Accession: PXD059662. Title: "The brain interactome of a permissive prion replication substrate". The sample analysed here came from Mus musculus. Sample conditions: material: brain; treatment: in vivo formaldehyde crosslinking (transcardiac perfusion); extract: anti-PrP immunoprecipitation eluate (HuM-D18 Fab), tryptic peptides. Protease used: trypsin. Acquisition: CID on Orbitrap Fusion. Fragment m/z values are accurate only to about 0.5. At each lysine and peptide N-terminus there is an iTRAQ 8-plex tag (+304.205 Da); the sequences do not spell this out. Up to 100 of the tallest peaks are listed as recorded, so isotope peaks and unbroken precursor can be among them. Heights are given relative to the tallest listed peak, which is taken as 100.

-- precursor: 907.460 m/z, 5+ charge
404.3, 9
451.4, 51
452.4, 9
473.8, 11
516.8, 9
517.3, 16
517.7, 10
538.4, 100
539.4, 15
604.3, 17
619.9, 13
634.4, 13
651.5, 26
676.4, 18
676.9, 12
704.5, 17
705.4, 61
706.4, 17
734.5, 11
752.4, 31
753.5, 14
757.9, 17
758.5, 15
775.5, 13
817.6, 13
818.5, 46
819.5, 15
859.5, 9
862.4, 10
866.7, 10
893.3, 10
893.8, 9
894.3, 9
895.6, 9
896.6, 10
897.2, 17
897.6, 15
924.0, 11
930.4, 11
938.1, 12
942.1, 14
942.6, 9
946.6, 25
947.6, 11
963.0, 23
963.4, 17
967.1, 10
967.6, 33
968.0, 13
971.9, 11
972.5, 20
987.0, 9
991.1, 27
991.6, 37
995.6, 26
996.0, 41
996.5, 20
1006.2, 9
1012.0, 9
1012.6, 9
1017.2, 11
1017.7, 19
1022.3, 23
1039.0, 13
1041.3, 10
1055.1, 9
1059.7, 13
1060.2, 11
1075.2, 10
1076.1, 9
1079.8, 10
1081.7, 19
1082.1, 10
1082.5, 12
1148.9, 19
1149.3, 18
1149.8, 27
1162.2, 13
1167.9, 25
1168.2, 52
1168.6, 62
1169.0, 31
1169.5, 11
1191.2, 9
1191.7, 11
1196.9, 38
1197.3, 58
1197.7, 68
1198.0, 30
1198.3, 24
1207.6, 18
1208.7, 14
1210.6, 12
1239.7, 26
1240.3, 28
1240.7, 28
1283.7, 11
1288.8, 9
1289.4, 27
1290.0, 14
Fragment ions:
  538.4 y(2)
  705.4 b(4)
  451.4 y(1)
  818.5 b(5)
  996.0 y(22)+++
  1196.9 y(28)+++
  752.4 y(4)
  651.5 y(3)
  946.6 b(6)
  706.4 b(4) isotope
  539.4 y(2) isotope
  819.5 b(5) isotope
  753.5 y(4) isotope
  634.4 b(3)
  947.6 b(6) isotope
  734.5 y(4)-H2O
  452.4 y(1) isotope
  404.3 b(1)
Peptide: VDN[+0.9840]ALQSGNSQESVTEQDSKDSTYSLSSTLTLSK (prob. 0.60) / VDNALQ[+0.9840]SGNSQESVTEQDSKDSTYSLSSTLTLSK (prob. 0.15)
Same sequence; the site is what is uncertain.